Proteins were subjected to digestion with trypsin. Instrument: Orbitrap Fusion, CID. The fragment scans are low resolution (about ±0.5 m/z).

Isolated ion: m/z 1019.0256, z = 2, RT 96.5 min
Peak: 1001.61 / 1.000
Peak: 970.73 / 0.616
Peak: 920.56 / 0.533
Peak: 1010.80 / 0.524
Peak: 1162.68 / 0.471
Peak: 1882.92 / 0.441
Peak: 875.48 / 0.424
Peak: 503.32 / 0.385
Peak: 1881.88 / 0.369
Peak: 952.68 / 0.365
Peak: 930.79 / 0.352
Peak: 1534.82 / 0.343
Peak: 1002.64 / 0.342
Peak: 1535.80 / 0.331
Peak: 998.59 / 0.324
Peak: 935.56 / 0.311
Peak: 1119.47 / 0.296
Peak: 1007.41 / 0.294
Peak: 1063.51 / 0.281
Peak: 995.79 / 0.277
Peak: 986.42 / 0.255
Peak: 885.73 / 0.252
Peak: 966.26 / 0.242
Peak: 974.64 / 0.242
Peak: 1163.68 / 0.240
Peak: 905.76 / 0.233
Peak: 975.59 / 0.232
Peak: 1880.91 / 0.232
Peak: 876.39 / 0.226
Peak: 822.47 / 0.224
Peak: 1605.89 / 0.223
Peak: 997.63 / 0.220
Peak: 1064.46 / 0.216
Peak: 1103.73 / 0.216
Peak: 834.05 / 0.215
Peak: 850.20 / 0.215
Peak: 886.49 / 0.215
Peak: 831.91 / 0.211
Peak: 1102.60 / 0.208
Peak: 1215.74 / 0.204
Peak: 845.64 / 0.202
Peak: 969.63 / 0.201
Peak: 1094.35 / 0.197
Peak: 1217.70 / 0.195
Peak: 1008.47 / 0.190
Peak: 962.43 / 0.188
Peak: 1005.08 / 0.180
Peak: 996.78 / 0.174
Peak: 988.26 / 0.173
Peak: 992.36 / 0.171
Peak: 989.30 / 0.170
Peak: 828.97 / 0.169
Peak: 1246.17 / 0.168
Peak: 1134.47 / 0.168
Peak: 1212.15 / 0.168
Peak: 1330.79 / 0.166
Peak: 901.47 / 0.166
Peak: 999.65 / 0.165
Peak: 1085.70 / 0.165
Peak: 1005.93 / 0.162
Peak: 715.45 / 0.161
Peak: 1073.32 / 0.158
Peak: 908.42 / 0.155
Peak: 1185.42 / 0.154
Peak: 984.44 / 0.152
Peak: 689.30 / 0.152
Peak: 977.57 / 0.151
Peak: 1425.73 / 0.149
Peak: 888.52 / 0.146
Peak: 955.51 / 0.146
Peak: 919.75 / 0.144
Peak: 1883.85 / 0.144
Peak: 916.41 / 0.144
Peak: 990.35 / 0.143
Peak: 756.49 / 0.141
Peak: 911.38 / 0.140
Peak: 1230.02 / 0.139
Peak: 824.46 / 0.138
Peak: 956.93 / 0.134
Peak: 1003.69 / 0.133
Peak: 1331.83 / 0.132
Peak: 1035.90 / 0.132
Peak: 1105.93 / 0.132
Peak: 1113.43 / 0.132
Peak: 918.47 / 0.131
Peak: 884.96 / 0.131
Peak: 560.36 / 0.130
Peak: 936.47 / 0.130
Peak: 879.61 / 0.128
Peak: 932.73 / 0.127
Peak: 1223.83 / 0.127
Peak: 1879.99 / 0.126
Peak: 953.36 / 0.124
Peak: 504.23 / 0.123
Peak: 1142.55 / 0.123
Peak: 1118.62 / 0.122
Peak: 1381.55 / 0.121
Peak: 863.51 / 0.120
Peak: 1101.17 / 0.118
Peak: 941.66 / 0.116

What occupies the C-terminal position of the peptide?
R, that is, arginine.

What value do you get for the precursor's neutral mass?
Using (m/z − 1.00728) × 2, the mass is 2036.037 Da.

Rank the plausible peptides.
{"(tmtpro)-QC(cam)QTLQVSVADAEQR": "99%"}

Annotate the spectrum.
y4 = 503.32, y4 isotope = 504.23, y6 = 689.30, b4 = 822.47, y8 = 875.48, y8 isotope = 876.39, b5-NH3 = 918.47, b5 = 935.56, b5 isotope = 936.47, y9 = 974.64, b6 = 1063.51, b6 isotope = 1064.46, y10 = 1102.60, b7 = 1162.68, b7 isotope = 1163.68, y11 = 1215.74, b9-H2O = 1330.79, b9-H2O isotope = 1331.83, b11 = 1534.82, b11 isotope = 1535.80, b12 = 1605.89

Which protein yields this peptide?
Keratin, type II cytoskeletal 4 (KRT4, P19013), residues 375 to 389.

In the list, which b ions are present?
b4, b5, b6, b7, b11 and b12.

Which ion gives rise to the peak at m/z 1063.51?
The ion observed at m/z 1063.51 is b6. It represents the first 6 residues (QCQTLQ), charge 1+.

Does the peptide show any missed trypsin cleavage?
No missed cleavages.